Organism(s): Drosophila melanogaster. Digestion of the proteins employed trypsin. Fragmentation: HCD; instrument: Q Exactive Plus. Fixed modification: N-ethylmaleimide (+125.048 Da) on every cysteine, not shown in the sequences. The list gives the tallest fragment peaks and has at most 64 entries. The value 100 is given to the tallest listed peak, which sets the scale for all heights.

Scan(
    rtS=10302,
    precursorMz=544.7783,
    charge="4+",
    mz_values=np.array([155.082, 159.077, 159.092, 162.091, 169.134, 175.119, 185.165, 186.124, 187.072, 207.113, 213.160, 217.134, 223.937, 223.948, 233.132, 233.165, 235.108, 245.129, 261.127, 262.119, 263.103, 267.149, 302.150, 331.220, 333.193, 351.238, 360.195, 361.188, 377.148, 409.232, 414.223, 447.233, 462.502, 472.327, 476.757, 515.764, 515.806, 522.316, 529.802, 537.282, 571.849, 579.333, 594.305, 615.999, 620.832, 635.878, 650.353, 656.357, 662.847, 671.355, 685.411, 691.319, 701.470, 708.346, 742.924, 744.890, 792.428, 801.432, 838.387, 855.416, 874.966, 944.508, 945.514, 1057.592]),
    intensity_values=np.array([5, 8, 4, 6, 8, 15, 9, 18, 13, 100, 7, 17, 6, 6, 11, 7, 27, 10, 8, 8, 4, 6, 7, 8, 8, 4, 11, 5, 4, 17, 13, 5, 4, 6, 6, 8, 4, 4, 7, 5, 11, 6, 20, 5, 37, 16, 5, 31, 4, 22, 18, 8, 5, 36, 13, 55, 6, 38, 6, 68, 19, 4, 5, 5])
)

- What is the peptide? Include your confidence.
  ADSGPFLFTPIHFNSVDRR
P(correct): 99%

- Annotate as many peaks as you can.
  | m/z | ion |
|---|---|
| 159.077 | a2 |
| 175.119 | y1 |
| 187.072 | b2 |
| 302.150 | GPF internal |
| 331.220 | y2 |
| 414.223 | y10(3+) |
| 447.233 | y7(2+) |
| 515.764 | y8(2+) |
| 615.999 | y15(3+) |
| 620.832 | y10(2+) |
| 662.847 | y11-17(2+) |
| 671.355 | y11(2+) |
| 744.890 | y12(2+) |
| 792.428 | y13-18(2+) |
| 801.432 | y13(2+) |
| 874.966 | y14(2+) |
Probably co-isolated: M(+15.99)LVLVLGDLHIPHR/3 at m/z 543.65, with b2 261.127, b3 360.195, y3 409.232, y4 522.316, y8 944.508, y9 1057.592